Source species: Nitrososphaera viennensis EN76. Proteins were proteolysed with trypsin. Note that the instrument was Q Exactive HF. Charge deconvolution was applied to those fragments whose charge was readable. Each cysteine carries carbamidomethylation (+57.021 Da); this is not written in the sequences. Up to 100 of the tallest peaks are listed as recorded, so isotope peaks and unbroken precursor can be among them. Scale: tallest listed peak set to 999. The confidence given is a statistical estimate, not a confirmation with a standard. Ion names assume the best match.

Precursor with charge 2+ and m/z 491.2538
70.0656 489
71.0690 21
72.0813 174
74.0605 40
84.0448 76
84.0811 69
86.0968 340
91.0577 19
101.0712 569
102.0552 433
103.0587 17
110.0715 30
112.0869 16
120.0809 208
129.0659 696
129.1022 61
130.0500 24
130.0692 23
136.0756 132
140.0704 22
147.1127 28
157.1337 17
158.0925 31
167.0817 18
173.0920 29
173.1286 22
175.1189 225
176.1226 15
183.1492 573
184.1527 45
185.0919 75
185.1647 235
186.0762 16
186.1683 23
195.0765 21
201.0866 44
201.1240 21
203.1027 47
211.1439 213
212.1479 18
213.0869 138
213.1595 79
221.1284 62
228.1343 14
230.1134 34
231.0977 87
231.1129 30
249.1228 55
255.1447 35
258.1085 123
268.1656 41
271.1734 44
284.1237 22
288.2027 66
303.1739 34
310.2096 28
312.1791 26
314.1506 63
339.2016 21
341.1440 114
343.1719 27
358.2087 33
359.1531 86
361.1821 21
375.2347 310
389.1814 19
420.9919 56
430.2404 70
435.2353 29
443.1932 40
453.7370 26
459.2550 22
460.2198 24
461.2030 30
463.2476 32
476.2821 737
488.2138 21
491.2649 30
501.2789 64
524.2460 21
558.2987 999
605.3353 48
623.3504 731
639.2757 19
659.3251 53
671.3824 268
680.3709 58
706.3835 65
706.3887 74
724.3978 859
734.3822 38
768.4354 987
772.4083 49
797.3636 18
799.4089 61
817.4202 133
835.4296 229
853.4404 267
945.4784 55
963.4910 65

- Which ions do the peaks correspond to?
  y1 +R 175.1189
y2 +I 288.2027
y3 +S 375.2347
y4 +T 476.2821
y5 +F 623.3504
y5++ 312.1791
y6 +T 724.3978
y7 +E 853.4404
b2 +GA 129.0659
b3 +E 258.1085
b4 +T 359.1531
y1-NH3 158.0925
y2-NH3 271.1734
y3-NH3 358.2087
y4-NH3 459.2550
y5-H2O 605.3353
y5-H2O++ 303.1739
y6-H2O 706.3887
y7-H2O 835.4296
y8-H2O++ 453.7370
b4-H2O 341.1440
b5-H2O 488.2138
a2 101.0712
a3 230.1134
internal AE-CO 173.0920
internal SI-CO 173.1286
internal AE 201.0866
internal SI 201.1240
internal ET-CO 203.1027
internal ET-H2O 213.0869
internal TF-CO 221.1284
internal ET 231.0977
internal TF-H2O 231.1129
internal TF 249.1228
immonium T 74.0605
immonium E-H2O 84.0448
immonium L/I 86.0968
immonium E 102.0552
immonium R-NH3 112.0869
immonium F 120.0809
immonium E isotope 103.0587
b2 isotope 130.0692
y1 isotope 176.1226

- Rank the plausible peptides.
  GAETFTSIR [99%]

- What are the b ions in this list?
  b2, b3 and b4.

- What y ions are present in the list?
  y1, y2, y3, y4, y5, y6 and y7.

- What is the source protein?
  Uncharacterized protein (NVIE_016740, A0A060HS03), residues 445 to 453.

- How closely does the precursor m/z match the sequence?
  The calculated m/z comes out at 491.2536, for an error of +0.3 ppm.